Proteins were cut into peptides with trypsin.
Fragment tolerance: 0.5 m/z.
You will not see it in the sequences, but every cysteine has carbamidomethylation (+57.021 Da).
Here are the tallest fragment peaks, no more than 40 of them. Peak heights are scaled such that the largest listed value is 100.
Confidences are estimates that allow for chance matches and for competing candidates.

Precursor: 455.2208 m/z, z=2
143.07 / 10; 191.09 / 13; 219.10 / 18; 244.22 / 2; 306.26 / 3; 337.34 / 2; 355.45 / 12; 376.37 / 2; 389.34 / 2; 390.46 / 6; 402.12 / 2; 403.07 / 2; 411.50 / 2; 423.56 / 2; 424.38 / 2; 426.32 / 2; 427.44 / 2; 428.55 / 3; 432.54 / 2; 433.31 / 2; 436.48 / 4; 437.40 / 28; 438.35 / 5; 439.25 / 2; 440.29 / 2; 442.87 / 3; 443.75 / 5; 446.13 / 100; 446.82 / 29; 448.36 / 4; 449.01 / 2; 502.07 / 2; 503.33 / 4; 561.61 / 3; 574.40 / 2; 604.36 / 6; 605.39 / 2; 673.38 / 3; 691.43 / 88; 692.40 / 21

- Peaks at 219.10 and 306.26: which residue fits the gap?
  Delta = 87.16; match: serine (S) (residue mass 87.03).

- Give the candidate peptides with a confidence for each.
  * SMSTLNEK: 0.99

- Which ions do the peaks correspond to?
  446.13 → prec-H2O 2+
691.43 → y6
692.40 → y6 isotope
219.10 → b2
191.09 → a2
604.36 → y5
503.33 → y4
673.38 → y6-H2O
306.26 → b3
605.39 → y5 isotope

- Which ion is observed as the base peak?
  That peak, m/z 446.13, is prec-H2O 2+: the whole peptide after loss of water.

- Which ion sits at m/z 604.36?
  m/z: 604.36 | Ion: y5 | Description: the last 5 residues (TLNEK), charge 1+

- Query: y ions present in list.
  y4, y5 and y6.

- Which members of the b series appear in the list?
  b2 and b3.